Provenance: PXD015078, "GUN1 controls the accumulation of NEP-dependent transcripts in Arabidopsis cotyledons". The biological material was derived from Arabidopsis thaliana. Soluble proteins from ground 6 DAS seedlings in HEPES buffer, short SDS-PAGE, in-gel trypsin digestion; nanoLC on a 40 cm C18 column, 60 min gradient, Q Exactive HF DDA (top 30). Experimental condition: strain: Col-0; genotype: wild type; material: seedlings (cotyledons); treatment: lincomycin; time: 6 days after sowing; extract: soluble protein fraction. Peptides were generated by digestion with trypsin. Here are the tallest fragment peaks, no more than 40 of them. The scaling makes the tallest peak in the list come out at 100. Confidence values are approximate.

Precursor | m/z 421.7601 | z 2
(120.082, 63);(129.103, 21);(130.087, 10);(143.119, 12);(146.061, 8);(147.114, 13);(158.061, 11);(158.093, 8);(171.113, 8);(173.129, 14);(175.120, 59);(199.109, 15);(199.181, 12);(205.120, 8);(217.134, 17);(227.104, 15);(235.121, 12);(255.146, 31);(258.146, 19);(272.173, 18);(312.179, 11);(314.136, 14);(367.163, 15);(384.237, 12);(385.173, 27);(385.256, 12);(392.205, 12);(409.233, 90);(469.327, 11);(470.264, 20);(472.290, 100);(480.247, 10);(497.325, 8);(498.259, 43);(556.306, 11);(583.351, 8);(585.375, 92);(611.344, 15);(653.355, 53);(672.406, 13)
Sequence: VATVSLPR, 65%; SGIISIPR, 20%
The fragments do not clearly separate these candidates.
What each peak is (top candidate):
175.12 y1
272.17 y2
385.26 y3
472.29 y4
672.41 y6
171.11 b2
158.09 y1-NH3
255.15 y2-NH3
143.12 a2